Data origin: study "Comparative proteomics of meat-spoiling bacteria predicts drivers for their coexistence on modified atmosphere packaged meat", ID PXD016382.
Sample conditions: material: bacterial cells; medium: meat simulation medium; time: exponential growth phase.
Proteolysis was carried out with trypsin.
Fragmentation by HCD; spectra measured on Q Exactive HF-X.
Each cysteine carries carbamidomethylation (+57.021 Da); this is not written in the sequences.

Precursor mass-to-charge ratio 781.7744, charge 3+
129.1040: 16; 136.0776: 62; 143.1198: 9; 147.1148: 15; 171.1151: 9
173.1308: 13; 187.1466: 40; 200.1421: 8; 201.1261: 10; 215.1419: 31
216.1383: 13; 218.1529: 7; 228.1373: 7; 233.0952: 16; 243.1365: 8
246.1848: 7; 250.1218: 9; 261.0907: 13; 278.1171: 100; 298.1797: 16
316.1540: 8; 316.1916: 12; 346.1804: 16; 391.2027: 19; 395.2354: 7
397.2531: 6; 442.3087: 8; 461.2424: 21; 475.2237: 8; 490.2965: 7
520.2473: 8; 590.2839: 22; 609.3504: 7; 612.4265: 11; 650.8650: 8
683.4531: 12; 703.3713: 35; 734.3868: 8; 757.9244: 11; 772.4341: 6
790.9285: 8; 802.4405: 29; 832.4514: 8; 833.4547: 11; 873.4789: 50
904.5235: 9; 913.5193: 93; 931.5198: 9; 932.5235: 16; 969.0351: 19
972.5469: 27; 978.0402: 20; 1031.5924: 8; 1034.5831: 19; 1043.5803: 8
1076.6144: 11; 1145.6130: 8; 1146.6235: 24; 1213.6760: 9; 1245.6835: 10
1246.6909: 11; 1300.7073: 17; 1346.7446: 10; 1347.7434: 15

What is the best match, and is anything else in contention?
SKIIGIDLGTTNSAVAVLEGGEAK
Confidence in the match: 0.99

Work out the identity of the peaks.
873.4789 is y9, 703.3713 is y7, 802.4405 is y8, 972.5469 is y10, 590.2839 is y6, 461.2424 is y5, 129.1040 is y1-H2O, 147.1148 is y1, 216.1383 is b2, 201.1261 is y2-NH3, 1043.5803 is y11, 200.1421 is y2-H2O, 442.3087 is b4, 650.8650 is b13^2+, 218.1529 is y2
Probable second peptide in the scan: YNIEPTITISHYETPLNLVK [z=3] - 246.1848 is y2, 278.1171 is b2, 391.2027 is b3, 520.2473 is b4, 683.4531 is y6, 1076.6144 is y9, 1213.6760 is y10, 1300.7073 is y11